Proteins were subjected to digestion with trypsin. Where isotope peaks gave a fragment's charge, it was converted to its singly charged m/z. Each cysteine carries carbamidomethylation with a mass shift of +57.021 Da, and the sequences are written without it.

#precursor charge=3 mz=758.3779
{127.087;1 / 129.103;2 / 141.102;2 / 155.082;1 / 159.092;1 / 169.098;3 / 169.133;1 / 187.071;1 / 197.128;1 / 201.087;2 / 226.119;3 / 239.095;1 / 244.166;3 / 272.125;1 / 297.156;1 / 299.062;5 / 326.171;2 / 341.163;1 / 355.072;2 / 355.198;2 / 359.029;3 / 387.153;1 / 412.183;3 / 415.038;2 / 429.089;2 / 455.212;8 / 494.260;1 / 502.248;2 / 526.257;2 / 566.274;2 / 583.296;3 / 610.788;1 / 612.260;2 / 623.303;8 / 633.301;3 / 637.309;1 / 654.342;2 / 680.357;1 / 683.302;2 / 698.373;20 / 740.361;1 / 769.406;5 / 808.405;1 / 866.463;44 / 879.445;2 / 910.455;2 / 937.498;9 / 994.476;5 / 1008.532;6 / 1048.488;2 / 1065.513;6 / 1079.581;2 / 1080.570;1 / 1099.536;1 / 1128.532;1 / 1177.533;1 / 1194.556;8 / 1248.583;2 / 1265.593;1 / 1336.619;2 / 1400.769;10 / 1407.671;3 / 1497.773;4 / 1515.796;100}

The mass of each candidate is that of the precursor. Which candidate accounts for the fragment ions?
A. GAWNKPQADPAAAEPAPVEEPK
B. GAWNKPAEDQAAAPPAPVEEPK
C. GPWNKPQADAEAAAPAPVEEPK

The answer is C. The b and y ion matches total 8 for A, 7 for B and 22 for C.

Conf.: firm, 99%
Ions assigned:
a2: 127.087
y1-H2O: 129.103
internal-AP-CO: 141.102
b2: 155.082
immonium W: 159.092
internal-AP: 169.098
internal-PV-CO: 169.133
internal-AD: 187.071
internal-PV: 197.128
internal-AE: 201.087
internal-PQ: 226.119
y2: 244.166
internal-AEA: 272.125
internal-PQA: 297.156
internal-PVE: 326.171
b3: 341.163
y3-H2O: 355.198
internal-ADAE: 387.153
internal-PQAD: 412.183
b4: 455.212
internal-PAPVE: 494.260
y4: 502.248
b5-NH3: 566.274
b5: 583.296
internal-PQADAE: 612.260
internal-PAPVEE: 623.303
b12^2: 633.301
b6: 680.357
y6: 698.373
y7: 769.406
b7: 808.405
y8: 866.463
b8: 879.445
y9: 937.498
b9: 994.476
y10: 1008.532
b10-NH3: 1048.488
b10: 1065.513
y11: 1079.581
y21-H2O^2: 1099.536
b11-NH3: 1177.533
b11: 1194.556
b12-NH3: 1248.583
b12: 1265.593
b13: 1336.619
b14: 1407.671